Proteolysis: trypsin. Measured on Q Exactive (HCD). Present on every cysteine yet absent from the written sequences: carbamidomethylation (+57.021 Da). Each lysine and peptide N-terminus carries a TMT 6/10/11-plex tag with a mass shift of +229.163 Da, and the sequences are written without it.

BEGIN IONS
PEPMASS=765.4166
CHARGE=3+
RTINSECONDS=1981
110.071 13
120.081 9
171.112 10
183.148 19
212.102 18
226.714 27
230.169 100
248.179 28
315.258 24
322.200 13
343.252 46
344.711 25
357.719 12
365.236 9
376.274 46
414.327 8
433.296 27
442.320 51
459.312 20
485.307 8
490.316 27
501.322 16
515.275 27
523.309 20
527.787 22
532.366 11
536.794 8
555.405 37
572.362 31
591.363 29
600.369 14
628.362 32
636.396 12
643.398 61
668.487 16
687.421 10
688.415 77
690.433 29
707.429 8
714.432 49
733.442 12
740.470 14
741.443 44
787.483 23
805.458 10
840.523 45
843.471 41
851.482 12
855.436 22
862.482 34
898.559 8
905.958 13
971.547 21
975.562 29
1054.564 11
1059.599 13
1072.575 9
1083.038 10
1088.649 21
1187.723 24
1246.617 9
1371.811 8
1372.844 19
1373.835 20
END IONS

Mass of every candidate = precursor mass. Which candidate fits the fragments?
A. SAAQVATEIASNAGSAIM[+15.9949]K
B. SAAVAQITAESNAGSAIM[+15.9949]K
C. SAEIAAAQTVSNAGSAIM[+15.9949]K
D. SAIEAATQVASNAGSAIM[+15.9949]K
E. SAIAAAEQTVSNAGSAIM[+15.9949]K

E = SAIAAAEQTVSNAGSAIM[+15.9949]K.

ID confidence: firm, 99%
Annotated peaks: 376.274: y1, 523.309: y2, 636.396: y3, 707.429: y4, 851.482: y6, 501.322: b3, 572.362: b4, 643.398: b5, 714.432: b6, 843.471: b7, 971.547: b8, 1072.575: b9, 459.312: y2-CH4SO, 787.483: y6-CH4SO, 1059.599: y9-CH4SO, 1054.564: b9-H2O, 230.169: intact tag
Likely co-fragmented peptide: IVLIGDSAVGK, 2+, precursor 765.48. Ions: 433.296: y2, 442.320: b2, 532.366: y3, 555.405: b3, 668.487: b4, 690.433: y5, 805.458: y6, 862.482: y7, 975.562: y8, 1088.649: y9, 1187.723: y10